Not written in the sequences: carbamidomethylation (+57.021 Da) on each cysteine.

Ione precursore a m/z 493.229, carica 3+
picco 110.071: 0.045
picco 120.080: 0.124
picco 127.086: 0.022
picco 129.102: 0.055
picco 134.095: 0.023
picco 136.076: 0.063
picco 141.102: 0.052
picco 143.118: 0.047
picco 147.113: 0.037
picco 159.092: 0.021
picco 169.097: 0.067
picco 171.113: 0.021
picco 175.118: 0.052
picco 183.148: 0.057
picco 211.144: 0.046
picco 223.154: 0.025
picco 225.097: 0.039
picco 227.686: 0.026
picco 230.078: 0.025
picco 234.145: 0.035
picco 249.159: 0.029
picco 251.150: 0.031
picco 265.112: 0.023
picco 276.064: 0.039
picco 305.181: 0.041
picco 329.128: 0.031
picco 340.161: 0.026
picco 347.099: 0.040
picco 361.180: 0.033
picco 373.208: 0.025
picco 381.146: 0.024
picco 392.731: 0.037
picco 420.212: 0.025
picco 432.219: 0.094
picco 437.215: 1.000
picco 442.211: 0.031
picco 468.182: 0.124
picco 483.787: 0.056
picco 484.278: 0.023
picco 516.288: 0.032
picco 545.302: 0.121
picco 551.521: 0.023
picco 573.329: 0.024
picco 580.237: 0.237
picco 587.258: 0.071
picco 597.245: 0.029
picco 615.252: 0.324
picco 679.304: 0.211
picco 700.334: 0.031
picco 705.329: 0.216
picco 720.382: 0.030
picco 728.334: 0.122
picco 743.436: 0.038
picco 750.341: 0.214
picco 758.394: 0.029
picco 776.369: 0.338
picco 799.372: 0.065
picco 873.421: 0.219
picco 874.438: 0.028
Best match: SHDGAFLAVCDASK
Posterior probability: 99%
Modified residues: only the fixed ones
Theoretical neutral mass: 1476.6667 Da
Explained intensity: 39%
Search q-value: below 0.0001
Protein match: WD repeat-containing protein 1 (WDR1, O75083)
Observed mass: 1476.665 Da
Cleavage: one end was not made by the enzyme
Residues the ladder does not order: S1-H2, D3-A5
Peak identities: imm H (110.071), imm F (120.080), y1-H2O+ (129.102), y1+ (147.113), b2+ (225.097), y2+ (234.145), y3+ (305.181), y6++ (340.161), int. CDA (347.099), y4+ (420.212), y8++ (432.219), b5+ (468.182), y5+ (580.237), b11++ (587.258), b6-H2O+ (597.245), b6+ (615.252), y6+ (679.304), b7+ (728.334), y7+ (750.341), b8+ (799.372)

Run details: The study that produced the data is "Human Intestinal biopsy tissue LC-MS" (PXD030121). Species: Homo sapiens. Sample details: material: colon biopsy tissue; clinical group: severe ulcerative colitis; treatment: none (no infliximab history). Peptides were produced with trypsin as the protease. Spectra were recorded on Orbitrap Exploris 480 using HCD fragmentation.